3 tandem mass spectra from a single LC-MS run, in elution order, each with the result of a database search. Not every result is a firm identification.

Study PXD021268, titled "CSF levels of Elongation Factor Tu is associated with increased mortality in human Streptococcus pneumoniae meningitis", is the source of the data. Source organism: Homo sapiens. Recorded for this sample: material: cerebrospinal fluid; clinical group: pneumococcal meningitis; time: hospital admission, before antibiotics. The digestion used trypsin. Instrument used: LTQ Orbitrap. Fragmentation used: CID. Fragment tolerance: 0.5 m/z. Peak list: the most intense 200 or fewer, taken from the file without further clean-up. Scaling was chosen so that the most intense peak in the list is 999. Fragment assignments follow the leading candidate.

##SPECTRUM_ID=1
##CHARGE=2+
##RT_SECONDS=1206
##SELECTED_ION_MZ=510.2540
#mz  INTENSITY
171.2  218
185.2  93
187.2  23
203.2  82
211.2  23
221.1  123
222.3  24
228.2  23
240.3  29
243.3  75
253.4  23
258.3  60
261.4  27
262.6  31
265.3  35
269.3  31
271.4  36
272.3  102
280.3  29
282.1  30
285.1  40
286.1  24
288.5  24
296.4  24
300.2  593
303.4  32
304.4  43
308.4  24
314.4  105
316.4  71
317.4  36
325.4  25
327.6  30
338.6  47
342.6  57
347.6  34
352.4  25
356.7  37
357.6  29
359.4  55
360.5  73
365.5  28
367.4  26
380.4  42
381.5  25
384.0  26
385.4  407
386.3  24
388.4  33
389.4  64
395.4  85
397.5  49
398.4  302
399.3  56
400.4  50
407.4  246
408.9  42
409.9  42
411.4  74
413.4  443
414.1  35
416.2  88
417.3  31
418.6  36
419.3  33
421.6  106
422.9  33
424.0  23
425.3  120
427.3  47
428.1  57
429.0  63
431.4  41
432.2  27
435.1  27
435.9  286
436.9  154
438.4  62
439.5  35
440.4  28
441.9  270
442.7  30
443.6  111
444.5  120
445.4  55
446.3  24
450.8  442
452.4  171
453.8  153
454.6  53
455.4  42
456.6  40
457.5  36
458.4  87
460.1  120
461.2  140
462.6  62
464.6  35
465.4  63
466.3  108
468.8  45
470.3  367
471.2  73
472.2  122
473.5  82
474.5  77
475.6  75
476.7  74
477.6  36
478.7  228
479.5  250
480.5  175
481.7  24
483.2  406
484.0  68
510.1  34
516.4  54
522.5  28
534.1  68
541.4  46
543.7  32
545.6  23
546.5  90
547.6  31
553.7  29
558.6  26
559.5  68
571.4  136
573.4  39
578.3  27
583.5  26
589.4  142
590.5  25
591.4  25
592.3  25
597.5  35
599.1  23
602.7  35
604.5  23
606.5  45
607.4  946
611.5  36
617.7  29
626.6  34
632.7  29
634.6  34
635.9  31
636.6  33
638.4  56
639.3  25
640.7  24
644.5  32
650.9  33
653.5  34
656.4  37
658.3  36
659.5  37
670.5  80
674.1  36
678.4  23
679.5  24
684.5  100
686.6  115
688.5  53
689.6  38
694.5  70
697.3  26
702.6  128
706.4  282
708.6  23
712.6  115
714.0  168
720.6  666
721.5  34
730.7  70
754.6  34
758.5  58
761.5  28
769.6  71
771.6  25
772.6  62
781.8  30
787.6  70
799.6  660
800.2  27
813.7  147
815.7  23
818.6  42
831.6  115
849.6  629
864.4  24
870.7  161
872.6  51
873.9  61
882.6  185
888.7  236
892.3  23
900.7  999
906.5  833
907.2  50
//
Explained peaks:
b2 171.2
y2-H2O 203.2
y2 221.1
a3 272.3
b3 300.2
b4-H2O 395.4
b4 413.4
y7++ 425.3
b8++ 450.8
b5 541.4
y5-H2O 589.4
y5-H2O isotope 590.5
y5 607.4
b6 670.5
y6 720.6
y6 isotope 721.5
b7 799.6
y7 849.6
b8-H2O 882.6
y8 906.5
Interpretation: IGEIKEETT
How sure: very high

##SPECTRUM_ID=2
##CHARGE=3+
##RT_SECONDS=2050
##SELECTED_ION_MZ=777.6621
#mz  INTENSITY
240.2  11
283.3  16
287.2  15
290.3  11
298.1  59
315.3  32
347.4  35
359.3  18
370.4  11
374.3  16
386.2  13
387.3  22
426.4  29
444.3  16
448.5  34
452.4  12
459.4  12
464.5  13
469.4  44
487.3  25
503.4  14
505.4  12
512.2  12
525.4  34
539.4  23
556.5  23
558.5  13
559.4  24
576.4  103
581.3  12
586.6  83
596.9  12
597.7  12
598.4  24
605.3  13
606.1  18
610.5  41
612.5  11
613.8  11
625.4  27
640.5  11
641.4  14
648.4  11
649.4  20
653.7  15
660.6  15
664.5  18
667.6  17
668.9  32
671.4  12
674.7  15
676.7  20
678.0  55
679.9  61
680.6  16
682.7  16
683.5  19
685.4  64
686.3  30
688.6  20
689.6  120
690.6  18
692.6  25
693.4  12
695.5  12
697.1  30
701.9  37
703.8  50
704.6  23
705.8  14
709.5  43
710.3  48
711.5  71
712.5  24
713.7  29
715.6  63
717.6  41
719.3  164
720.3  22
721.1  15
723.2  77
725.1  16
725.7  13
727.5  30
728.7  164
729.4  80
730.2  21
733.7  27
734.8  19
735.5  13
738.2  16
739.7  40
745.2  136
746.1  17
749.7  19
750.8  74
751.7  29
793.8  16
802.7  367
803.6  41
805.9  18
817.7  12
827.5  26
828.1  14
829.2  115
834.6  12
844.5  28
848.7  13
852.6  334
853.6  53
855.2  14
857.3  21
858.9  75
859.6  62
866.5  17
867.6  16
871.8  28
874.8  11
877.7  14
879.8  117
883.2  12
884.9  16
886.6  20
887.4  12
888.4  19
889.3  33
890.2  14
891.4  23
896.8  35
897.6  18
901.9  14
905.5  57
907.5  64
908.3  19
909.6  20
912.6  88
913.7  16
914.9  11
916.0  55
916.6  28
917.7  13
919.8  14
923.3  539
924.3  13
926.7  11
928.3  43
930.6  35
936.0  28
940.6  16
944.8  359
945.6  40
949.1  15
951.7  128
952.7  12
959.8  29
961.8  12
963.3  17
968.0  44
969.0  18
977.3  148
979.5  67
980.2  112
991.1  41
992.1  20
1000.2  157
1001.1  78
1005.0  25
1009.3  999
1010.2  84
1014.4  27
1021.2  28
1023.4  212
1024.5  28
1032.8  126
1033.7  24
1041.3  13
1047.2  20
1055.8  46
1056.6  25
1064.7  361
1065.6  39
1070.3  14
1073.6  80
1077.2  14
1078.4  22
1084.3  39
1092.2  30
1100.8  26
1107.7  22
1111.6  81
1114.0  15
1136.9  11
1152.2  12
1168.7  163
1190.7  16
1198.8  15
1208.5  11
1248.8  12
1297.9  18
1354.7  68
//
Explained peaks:
y4 539.4
y5 610.5
b12-H2O++ 719.3
y12++ or b12++ 728.7
y13++ 802.7
b14-H2O++ 852.6
y14++ 858.9
y16++ or b16-H2O++ 944.8
y17++ 1009.3
y8 1023.4
y8 isotope 1024.5
Interpretation: WQQGN(deam)IFSC(cam)SVM(ox)HEALHNR
How sure: low
Not ruled out: WQQ(deam)GNIFSC(cam)SVM(ox)HEALHNR, very low; WQQGNIFSC(cam)SVM(ox)HEALHNR selected as M+1, very low

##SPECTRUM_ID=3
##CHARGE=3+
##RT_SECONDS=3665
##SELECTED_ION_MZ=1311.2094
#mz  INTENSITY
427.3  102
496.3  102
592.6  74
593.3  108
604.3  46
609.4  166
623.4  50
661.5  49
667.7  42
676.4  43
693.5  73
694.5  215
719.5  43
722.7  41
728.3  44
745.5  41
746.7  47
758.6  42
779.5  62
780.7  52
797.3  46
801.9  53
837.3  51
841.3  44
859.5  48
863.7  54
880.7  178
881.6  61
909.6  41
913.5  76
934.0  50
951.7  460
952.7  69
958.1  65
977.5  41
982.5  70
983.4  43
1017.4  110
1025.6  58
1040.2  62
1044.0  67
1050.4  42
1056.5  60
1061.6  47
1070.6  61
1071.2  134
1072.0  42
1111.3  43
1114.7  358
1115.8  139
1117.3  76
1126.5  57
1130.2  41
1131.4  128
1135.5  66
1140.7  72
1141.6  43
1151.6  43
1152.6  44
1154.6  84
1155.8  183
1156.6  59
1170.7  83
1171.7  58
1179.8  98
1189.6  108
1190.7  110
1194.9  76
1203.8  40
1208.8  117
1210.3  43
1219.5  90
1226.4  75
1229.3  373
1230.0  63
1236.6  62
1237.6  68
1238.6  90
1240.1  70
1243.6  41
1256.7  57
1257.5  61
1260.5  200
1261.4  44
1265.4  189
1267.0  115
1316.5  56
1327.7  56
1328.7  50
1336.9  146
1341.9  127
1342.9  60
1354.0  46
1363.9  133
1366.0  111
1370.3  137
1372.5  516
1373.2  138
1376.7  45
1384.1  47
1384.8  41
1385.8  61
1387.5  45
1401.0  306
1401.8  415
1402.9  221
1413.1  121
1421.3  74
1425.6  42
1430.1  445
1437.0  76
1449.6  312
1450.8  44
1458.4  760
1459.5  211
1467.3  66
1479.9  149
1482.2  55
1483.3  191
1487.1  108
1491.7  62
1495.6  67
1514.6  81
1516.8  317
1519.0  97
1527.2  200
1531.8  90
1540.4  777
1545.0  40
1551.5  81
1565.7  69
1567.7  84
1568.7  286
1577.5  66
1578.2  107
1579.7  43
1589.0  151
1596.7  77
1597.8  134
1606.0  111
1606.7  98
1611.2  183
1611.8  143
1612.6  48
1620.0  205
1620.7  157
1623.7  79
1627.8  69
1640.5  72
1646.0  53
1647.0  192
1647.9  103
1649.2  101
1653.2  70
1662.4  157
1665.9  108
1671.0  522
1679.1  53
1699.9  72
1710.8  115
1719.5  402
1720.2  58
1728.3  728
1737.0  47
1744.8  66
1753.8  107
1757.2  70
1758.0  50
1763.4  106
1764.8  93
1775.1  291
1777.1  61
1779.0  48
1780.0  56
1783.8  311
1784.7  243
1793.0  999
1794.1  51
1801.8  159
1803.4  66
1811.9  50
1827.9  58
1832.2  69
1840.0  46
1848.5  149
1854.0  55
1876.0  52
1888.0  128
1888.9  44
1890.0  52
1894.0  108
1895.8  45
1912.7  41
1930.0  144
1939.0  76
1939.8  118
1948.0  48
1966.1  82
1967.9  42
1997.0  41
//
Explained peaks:
y4 496.3
b4 593.3
y5 609.4
b5 694.5
y7 779.5
y8 880.7
y8 isotope 881.6
y9 951.7
y9 isotope 952.7
b7 1017.4
y10 1114.7
y10 isotope 1115.8
y20++ 1155.8
b9 1189.6
b21++ 1208.8
y21++ 1229.3
b10 1260.5
b10 isotope 1261.4
y24++ 1336.9
y25++ 1372.5
y12 1401.8
y12 isotope 1402.9
y26++ 1430.1
y27++ 1458.4
y13 1516.8
b28++ 1606.0
y29++ 1620.0
y14 1646.0
b29++ 1662.4
a16 1764.8
y15 1775.1
y16 1888.0
y16 isotope 1888.9
b17 1930.0
Interpretation: (cam)-YQEDTC(cam)YGDAGSAFAVHDLEEDTWYATGILSFDK
How sure: moderate
Not ruled out: YQE(cam)DTC(cam)YGDAGSAFAVHDLEEDTWYATGILSFDK, very low